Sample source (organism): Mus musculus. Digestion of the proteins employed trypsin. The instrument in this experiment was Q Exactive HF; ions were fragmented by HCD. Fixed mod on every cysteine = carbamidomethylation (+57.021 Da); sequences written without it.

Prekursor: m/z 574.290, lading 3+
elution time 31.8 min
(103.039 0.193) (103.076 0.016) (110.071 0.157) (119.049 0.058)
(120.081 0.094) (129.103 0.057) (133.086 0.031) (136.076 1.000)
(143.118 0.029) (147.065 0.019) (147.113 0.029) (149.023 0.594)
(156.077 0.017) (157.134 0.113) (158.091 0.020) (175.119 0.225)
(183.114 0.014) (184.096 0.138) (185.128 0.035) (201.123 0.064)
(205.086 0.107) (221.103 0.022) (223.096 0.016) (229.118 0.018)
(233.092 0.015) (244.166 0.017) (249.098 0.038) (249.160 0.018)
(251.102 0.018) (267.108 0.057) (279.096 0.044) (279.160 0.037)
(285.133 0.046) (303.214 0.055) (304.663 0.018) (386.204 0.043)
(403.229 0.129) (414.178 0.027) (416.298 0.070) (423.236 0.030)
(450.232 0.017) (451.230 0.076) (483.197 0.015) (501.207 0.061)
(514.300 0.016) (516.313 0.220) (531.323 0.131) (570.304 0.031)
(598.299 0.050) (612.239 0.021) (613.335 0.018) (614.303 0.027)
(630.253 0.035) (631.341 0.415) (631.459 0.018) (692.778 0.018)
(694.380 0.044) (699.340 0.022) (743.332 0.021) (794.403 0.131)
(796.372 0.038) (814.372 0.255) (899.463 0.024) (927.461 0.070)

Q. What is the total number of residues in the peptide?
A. A total of 13 residues.

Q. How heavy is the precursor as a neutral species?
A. 1719.848 Da, i.e. (m/z − 1.00728) × 3.

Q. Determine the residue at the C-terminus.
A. R (arginine).

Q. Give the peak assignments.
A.
* 136.076 = Imm-Y
* 631.341 = y4
* 814.372 = b7
* 175.119 = y1
* 516.313 = y3
* 110.071 = Imm-H
* 794.403 = y5
* 403.229 = y2
* 157.134 = a2
* 120.081 = Imm-F
* 451.230 = b4
* 927.461 = b8
* 201.123 = int. DL-CO
* 501.207 = int. HFTD
* 267.108 = int. EH
* 598.299 = b5
* 285.133 = int. HF
* 279.096 = int. YD
* 386.204 = y2-NH3
* 249.098 = int. EH-H2O
* 185.128 = b2
* 570.304 = a5
* 423.236 = a4
* 414.178 = int. EHF
* 899.463 = a8
* 699.340 = b6
* 158.091 = y1-NH3
* 229.118 = int. DL
* 251.102 = int. YD-CO
* 613.335 = y4-H2O

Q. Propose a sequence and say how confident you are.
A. ALEHFTDLYDIK[+100.0160]R (prob. 99%)

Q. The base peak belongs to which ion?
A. It is Imm-Y at m/z 136.076: the immonium ion of tyrosine.